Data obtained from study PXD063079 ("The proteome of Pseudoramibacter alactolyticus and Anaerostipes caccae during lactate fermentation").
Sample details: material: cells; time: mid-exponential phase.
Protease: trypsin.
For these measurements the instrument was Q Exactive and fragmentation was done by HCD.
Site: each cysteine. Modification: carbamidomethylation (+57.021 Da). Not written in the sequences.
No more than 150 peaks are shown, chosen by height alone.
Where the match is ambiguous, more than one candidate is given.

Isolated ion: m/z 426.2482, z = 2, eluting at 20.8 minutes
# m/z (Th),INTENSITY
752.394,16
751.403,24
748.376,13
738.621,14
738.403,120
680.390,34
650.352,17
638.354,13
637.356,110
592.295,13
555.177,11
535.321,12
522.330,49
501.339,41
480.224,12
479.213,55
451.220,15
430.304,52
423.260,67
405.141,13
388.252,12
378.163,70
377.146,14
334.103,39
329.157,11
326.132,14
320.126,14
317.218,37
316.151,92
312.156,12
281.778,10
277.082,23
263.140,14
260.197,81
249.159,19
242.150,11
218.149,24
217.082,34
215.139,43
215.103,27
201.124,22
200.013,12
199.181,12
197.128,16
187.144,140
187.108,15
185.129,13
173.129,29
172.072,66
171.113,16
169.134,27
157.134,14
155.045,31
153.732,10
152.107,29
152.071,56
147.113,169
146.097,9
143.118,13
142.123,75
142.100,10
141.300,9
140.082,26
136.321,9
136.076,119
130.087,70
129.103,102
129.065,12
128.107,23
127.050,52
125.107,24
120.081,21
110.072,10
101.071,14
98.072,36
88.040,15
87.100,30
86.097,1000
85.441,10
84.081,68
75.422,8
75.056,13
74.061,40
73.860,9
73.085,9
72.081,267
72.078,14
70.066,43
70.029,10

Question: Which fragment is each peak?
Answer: 86.097 imm L/I | 72.081 imm V | 147.113 y1 | 187.144 a2 | 738.403 y6 | 136.076 imm Y | 637.356 y5 | 129.103 y1-H2O | 316.151 int TDV | 260.197 y2 | 378.163 int DVY | 130.087 y1-NH3 | 84.081 imm K-NH3 | 423.260 y3 | 479.213 int TDVY | 522.330 y4 | 215.139 b2 | 74.061 imm T | 217.082 int TD | 87.100 imm L/I+i | 215.103 int DV | 197.128 b2-H2O | 187.108 int DV-CO | 88.040 imm D | 263.140 int VY | 592.295 b5 | 638.354 y5+i | 312.156 b3-H2O | 73.085 imm V+i

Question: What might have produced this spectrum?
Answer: LTDVYIK
Match confidence: almost certain, 99%
Lower-ranked matches: none in contention

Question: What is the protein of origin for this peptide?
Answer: Ribosome-recycling factor (frr, B0MD60, Anaerostipes caccae), residues 159 to 165.

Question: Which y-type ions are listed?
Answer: y1, y2, y3, y4, y5 and y6.

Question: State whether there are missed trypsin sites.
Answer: Zero missed sites.